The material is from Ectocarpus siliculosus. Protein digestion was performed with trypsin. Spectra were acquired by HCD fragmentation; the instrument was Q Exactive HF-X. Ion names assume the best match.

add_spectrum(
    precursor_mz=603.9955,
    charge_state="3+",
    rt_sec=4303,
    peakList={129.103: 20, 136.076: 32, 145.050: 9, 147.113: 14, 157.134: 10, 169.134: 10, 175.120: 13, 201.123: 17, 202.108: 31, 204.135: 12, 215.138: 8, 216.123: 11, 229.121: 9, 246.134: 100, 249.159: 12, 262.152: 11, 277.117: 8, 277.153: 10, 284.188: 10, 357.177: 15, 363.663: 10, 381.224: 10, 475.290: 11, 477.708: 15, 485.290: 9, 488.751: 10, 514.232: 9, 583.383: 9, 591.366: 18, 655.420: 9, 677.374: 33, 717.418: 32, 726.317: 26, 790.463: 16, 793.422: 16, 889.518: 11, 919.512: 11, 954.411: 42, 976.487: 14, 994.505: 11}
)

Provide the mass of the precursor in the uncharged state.
Taking the proton mass 1.00728 off the m/z and then multiplying by 3 gives 1808.965 Da.

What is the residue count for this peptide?
Number of residues: 17.

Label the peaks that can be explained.
147.11,y1 +K
204.14,y2 +G
475.29,y5 +GTL
717.42,y7 +IE
381.22,b3 +(pyro)-QRI
591.37,b5 +PI
793.42,b7 +SD
994.51,b9 +NS
129.10,y1-H2O
201.12,y4-NH3++
976.49,b9-H2O
488.75,b9-H2O++

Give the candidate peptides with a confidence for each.
(pyro)-QRIPISDNSVIEGTLGK
Assignment confidence: 99%

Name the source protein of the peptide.
60S ribosomal protein L7 (Esi_0103_0025, D8LCF0), residues 164 to 180.

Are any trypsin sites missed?
Yes, 1: after R2.